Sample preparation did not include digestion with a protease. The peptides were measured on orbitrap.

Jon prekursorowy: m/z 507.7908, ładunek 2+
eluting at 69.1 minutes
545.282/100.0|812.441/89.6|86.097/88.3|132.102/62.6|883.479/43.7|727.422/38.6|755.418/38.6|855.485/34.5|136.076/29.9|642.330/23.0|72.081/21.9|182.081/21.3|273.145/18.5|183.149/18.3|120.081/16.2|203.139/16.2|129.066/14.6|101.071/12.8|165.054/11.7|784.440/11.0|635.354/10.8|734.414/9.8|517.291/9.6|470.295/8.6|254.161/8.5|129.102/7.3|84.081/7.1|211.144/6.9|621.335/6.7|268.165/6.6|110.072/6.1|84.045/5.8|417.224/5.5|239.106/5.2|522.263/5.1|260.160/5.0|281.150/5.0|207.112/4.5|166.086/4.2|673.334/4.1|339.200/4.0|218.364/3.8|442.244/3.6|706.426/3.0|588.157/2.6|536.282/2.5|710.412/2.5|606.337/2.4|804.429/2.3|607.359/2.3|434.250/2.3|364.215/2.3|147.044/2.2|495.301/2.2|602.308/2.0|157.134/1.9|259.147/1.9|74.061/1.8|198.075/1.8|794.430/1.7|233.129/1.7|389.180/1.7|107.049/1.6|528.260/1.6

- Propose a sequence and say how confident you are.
  RPYQPLGAL
Conf.: 99%
Lower-ranked matches: none

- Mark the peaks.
  - y1, 132.10
- y2, 203.14
- y3, 260.16
- y5, 470.30
- b2, 254.16
- b3, 417.22
- b4, 545.28
- b4^2+, 273.15
- b5, 642.33
- b6, 755.42
- b7, 812.44
- b8, 883.48
- b8^2+, 442.24
- b4-NH3, 528.26
- b7-H2O, 794.43
- a4, 517.29
- a6, 727.42
- a7, 784.44
- a8, 855.49
- internal GA, 129.07
- internal PL-CO, 183.15
- internal PL, 211.14
- internal PLG, 268.17
- internal QPL, 339.20
- internal PYQ, 389.18
- Imm-Q-NH3, 84.05
- Imm-L/I, 86.10
- Imm-Q, 101.07
- Imm-Y, 136.08

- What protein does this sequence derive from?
  Cytosolic Fe-S cluster assembly factor NUBP2 (NUBP2, Q9Y5Y2), residues 149 to 157.

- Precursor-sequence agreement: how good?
  The theoretical m/z is 507.7902, which gives an error of +1.2 ppm.

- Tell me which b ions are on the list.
  b2, b3, b4, b5, b6, b7 and b8.

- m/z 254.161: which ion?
  m/z 254.161 is due to b2, that is, the first 2 residues (RP), charge 1+.